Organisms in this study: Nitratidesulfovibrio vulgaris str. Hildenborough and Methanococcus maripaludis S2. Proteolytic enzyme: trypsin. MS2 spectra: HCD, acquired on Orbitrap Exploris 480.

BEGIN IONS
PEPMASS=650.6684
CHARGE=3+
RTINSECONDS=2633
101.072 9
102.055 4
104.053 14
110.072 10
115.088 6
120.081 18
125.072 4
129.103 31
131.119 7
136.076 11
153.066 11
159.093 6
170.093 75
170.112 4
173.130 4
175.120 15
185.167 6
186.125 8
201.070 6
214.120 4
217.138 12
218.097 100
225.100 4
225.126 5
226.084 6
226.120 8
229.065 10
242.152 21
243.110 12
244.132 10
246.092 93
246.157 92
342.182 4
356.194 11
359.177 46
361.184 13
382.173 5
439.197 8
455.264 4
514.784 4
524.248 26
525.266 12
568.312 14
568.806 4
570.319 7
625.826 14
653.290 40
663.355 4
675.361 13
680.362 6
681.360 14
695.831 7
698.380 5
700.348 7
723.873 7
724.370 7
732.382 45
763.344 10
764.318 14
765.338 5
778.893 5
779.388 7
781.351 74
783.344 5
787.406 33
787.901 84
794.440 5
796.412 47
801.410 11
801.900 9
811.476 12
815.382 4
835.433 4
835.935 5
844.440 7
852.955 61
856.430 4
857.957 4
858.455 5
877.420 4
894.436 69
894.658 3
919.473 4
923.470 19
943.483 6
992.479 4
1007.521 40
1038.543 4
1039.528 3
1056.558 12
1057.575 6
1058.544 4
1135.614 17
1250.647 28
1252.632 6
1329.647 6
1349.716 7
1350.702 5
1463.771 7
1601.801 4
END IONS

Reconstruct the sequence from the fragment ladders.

The precursor at m/z 650.6684 with charge 3+ has a neutral mass of 1948.983 Da.

y series, C-terminal residue first, counted from water plus a proton (19.018):
y1 175.120: +156.102 = R
y2 246.157: +71.037 = A
y3 361.184: +115.027 = D
y4 524.248: +163.064 = Y
y5 653.290: +129.042 = E
y6 781.351: +128.061 = Q
y7 894.436: +113.085 = L/I
y8 1007.521: +113.085 = L/I
y9 1135.614: +128.093 = K
y10 1250.647: +115.033 = D
y11 1349.716: +99.069 = V
Final y -> MH+: 600.27 = an open gap

b series, N-terminal end first, starting from the mass of a proton (1.007):
b2 246.092: +245.085 = tentatively M + N, order unknown
b3 359.177: +113.085 = L/I
b? 700.348: +341.171 = an open gap
b? 815.382: +115.034 = D
b? 1056.558: +241.176 = tentatively K + L/I, order unknown

From b 359.177, y 1349.716 and the neutral mass: 242.10 = tentatively N + Q, order unknown

Combined: [245.085 Da]L[242.10 Da]VDKLLQEYDAR. These steps give only the mass of each gap. Each L may be isoleucine.

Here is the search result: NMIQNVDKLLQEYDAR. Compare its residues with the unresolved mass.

NM accounts for the 245.085 gap (calc. 245.083).
QN accounts for the 242.10 gap (calc. 242.102).
Peptide mass: 1948.968 Da (calculated).

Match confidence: 0.99
Peak assignments: 101.072 -> Q immonium, 102.055 -> E immonium, 104.053 -> M immonium, 136.076 -> Y immonium, 175.120 -> y1, 186.125 -> int. NV-28, 214.120 -> int. NV, 218.097 -> a2, 229.065 -> b2-17, 242.152 -> int. IQ, 243.110 -> int. QN, 244.132 -> int. DK, 246.092 -> b2, 246.157 -> y2, 356.194 -> int. IQN, 359.177 -> b3, 361.184 -> y3, 382.173 -> y6-18^2, 455.264 -> int. IQNV, 524.248 -> y4, 568.312 -> y9^2, 625.826 -> y10^2, 653.290 -> y5, 675.361 -> y11^2, 700.348 -> b6, 723.873 -> y12-17^2, 724.370 -> y12-17^2+i, 732.382 -> y12^2, 763.344 -> y6-18, 764.318 -> y6-17, 781.351 -> y6, 787.406 -> y13-18^2, 787.901 -> y13-17^2, 796.412 -> y13^2, 815.382 -> b7, 844.440 -> y14-17^2, 852.955 -> y14^2, 894.436 -> y7, 1007.521 -> y8, 1038.543 -> b9-18, 1039.528 -> b9-17, 1056.558 -> b9, 1135.614 -> y9, 1250.647 -> y10, 1349.716 -> y11